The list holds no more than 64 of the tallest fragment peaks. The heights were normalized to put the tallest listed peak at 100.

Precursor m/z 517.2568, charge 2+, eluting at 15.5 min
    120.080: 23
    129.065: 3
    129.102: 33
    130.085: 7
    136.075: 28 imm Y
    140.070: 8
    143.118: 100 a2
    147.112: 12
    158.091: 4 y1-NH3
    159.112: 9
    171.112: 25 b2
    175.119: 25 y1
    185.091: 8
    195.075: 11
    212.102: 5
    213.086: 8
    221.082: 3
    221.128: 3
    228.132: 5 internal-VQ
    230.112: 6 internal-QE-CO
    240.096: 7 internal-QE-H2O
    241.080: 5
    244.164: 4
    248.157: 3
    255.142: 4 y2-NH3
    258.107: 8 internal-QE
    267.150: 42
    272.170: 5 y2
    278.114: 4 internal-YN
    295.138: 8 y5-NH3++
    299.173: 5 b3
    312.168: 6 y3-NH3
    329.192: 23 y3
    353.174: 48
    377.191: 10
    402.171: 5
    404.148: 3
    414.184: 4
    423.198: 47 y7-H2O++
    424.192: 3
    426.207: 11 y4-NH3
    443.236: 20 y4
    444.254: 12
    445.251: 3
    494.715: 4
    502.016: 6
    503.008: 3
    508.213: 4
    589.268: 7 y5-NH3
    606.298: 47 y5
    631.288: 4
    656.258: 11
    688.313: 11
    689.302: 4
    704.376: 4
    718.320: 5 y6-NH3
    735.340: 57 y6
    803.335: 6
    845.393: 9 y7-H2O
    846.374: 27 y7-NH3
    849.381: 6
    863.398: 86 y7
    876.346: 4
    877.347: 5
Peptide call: AVQEYNGPR
Confidence: very strong
Formula: C44H68N14O15; Error: +0.2 ppm; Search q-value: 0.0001; Precursor neutral mass: 1032.499 Da

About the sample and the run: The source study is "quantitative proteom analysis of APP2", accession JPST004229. The analysed material came from Arabidopsis thaliana. The proteins underwent trypsin digestion. How were the spectra acquired? On Orbitrap Exploris 480, using HCD.